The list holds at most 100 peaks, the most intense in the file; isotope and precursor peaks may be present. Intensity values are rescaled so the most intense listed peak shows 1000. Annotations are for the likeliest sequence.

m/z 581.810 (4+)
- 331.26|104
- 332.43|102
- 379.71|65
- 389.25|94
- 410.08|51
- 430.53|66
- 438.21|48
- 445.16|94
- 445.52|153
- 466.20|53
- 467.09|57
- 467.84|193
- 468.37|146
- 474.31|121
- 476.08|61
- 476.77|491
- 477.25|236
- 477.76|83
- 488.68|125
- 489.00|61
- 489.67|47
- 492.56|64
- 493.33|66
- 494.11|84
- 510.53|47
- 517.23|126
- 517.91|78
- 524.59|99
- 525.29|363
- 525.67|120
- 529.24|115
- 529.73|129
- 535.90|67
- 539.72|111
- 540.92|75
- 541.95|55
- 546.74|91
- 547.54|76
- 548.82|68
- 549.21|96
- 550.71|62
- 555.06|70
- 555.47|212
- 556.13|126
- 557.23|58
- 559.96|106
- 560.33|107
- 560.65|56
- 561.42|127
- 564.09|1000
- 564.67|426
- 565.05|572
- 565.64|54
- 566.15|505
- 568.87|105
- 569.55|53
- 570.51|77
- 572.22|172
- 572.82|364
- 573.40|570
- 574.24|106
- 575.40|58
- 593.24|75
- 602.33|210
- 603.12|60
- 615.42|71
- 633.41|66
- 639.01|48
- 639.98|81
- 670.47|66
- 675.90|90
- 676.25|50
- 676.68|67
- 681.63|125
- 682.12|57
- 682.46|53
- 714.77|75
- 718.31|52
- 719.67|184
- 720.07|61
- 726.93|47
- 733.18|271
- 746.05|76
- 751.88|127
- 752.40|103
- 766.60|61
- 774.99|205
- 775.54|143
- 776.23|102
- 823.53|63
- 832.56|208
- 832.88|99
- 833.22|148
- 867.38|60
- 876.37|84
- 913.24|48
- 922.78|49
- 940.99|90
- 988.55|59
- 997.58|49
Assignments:
ion	m/z
y4	445.16
y10^2	525.29
y12^2	602.33
b10^2	561.42
b15^2	774.99
b16^2	832.56
Interpretation: APLQETKKPQPGSADDSEIKGK
Confidence: 0.99
Intensity explained: 9%
Bond coverage: 5 of 21
Taxon: Arabidopsis thaliana
Measured neutral mass: 2323.211 Da

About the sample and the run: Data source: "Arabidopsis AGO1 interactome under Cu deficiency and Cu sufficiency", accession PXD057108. The specimen is from Arabidopsis thaliana. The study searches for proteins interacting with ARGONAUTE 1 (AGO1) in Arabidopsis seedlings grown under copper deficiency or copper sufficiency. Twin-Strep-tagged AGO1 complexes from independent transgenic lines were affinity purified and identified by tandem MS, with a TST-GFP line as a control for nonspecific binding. The protein sample was treated with trypsin for digestion. The instrument was Orbitrap Fusion, and the fragmentation method was CID. Low-resolution MS/MS; allow 0.5 m/z on fragment masses.